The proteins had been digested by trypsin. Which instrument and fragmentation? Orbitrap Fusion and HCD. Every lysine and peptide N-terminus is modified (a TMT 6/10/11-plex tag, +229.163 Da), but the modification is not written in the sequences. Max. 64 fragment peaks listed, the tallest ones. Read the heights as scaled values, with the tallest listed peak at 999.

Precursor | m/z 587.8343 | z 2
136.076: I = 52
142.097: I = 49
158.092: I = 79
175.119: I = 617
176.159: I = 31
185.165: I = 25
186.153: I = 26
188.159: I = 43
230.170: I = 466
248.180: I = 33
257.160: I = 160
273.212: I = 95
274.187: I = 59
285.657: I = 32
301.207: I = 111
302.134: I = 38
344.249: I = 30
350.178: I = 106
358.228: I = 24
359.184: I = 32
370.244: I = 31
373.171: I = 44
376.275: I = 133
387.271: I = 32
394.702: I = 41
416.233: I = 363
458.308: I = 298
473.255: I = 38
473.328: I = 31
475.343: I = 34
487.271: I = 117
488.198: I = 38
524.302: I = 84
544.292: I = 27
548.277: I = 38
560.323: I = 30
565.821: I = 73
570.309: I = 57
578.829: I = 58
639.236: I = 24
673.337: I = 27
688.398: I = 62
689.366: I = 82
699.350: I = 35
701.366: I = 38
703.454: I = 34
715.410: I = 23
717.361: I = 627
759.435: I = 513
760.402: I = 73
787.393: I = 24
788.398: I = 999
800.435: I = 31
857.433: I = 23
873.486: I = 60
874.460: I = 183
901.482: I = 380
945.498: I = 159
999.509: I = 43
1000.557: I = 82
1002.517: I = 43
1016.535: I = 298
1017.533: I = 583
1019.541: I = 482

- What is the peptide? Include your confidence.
  - ADATEAIVR [0.99]

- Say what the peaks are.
  175.119 (y1 +R); 274.187 (y2 +V); 387.271 (y3 +I); 458.308 (y4 +A); 688.398 (y6 +TE); 759.435 (y7 +A); 874.460 (y8 +D); 301.207 (b1 +A); 416.233 (b2 +D); 487.271 (b3 +A); 717.361 (b5 +TE); 788.398 (b6 +A); 901.482 (b7 +I); 1000.557 (b8 +V); 158.092 (y1-17); 257.160 (y2-17); 370.244 (y3-17); 857.433 (y8-17); 570.309 (b4-18); 699.350 (b5-18); 273.212 (a1); 689.366 (a5); 760.402 (a6); 873.486 (a7); 578.829 (prec-18^2); 302.134 (internal ATE); 373.171 (internal ATEA); 230.170 (intact tag)

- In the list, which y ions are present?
  y1, y2, y3, y4, y6, y7 and y8.